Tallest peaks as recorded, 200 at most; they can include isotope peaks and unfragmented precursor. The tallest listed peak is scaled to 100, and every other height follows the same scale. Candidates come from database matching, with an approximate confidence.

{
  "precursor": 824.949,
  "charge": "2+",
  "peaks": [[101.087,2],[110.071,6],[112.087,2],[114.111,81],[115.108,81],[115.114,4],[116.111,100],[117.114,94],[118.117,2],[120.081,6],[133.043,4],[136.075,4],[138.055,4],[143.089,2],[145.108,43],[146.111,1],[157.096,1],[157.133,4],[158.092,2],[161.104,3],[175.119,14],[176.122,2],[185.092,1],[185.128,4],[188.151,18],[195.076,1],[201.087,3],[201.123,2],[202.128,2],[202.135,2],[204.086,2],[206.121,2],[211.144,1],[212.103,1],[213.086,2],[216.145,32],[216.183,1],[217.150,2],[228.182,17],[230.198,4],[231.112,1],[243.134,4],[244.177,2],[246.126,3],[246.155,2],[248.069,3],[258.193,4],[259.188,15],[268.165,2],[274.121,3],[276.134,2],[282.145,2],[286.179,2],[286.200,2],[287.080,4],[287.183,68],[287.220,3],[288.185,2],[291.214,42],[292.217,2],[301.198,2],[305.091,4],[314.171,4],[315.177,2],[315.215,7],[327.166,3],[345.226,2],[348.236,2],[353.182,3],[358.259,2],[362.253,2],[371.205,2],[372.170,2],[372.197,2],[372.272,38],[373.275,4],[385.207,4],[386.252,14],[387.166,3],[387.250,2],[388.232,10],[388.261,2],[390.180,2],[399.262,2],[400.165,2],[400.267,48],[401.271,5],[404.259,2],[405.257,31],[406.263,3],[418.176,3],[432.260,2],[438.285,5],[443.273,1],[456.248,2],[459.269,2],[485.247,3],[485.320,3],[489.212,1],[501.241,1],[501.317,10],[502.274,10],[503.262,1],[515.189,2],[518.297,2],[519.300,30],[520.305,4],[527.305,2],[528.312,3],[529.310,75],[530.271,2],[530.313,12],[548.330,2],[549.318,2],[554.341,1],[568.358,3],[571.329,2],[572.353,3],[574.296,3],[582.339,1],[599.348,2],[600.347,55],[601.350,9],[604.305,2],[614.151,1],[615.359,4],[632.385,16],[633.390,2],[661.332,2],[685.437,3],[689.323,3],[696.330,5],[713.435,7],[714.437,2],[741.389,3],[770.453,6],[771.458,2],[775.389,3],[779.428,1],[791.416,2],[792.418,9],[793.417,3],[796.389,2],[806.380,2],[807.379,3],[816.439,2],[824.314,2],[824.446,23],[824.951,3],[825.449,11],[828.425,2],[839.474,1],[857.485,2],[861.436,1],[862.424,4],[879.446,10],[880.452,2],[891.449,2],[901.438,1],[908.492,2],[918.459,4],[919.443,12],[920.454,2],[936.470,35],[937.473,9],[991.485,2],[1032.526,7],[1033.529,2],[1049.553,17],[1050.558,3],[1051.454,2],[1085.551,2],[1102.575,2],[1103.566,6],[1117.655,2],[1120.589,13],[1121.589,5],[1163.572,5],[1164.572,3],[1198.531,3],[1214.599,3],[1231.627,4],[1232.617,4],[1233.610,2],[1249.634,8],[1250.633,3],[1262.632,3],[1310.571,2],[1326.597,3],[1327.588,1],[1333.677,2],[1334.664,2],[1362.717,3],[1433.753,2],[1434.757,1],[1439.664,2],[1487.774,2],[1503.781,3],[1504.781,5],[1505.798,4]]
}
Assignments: 291.214 y1, 405.257 y2, 519.300 y3, 632.385 y4, 792.418 y5, 879.446 y6, 936.470 y7, 1049.553 y8, 1120.589 y9, 1249.634 y10, 1362.717 y11, 1433.753 y12, 216.145 b1, 287.183 b2, 400.267 b3, 529.310 b4, 600.347 b5, 713.435 b6, 770.453 b7, 857.485 b8, 387.250 y2-18, 388.232 y2-17, 502.274 y3-17, 615.359 y4-17, 775.389 y5-17, 861.436 y6-18, 862.424 y6-17, 918.459 y7-18, 919.443 y7-17, 1032.526 y8-17, 1102.575 y9-18, 1103.566 y9-17, 1231.627 y10-18, 582.339 b5-18, 839.474 b8-18, 188.151 a1, 259.188 a2, 372.272 a3, 501.317 a4, 572.353 a5, 685.437 a6, 816.439 p-17^2, 824.951 p^2, 157.133 internal AL-28, 185.128 internal AL, 201.087 internal EA, 243.134 internal LE, 246.126 internal C(+57.02)L-28, 248.069 internal SC(+57.02), 274.121 internal C(+57.02)L, 287.080 internal GSC(+57.02)-18, 305.091 internal GSC(+57.02), 314.171 internal ALE, 385.207 internal ALEA, 418.176 internal LGSC(+57.02), 133.043 C(cam) immonium, 145.108 tag ion, 114.111 reporter ion, 115.108 reporter ion, 115.114 reporter ion, 116.111 reporter ion, 117.114 reporter ion, 118.117 reporter ion iso1, 146.111 tag ion iso1, 217.150 b1 iso1, 288.185 b2 iso1, 292.217 y1 iso1, 315.177 internal ALE iso1, 373.275 a3 iso1, 401.271 b3 iso1, 406.263 y2 iso1, 520.305 y3 iso1, 530.313 b4 iso1, 601.350 b5 iso1, 633.390 y4 iso1, 714.437 b6 iso1, 771.458 b7 iso1, 793.417 y5 iso1, 880.452 y6 iso1, 920.454 y7-17 iso1, 937.473 y7 iso1, 1033.529 y8-17 iso1, 1050.558 y8 iso1, 1121.589 y9 iso1, 1250.633 y10 iso1, 1434.757 y12 iso1
Candidate: (+144.10)-AALEALGSC(+57.02)LNNK(+144.10), 0.99
Modifications: an iTRAQ 4-plex tag on the N-terminus, carbamidomethylation on C9 and an iTRAQ 4-plex tag on K13
Chemical formula: C64[13C]6H121N19[15N]2O22S
Theoretical neutral mass: 1647.8858 Da
Explained intensity: 78%
Bond coverage: 12 of 12
Protein match: Serine hydroxymethyltransferase, mitochondrial (Shmt2, Q9CZN7)
Precursor neutral mass: 1647.883 Da
Order not shown by the fragments: none

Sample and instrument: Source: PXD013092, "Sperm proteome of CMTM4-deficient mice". Sample: Mus musculus. Recorded for this sample: material: sperm; itraq mix: Cmtm4 knockout and wild type. Digest: trypsin. MS used: Q Exactive.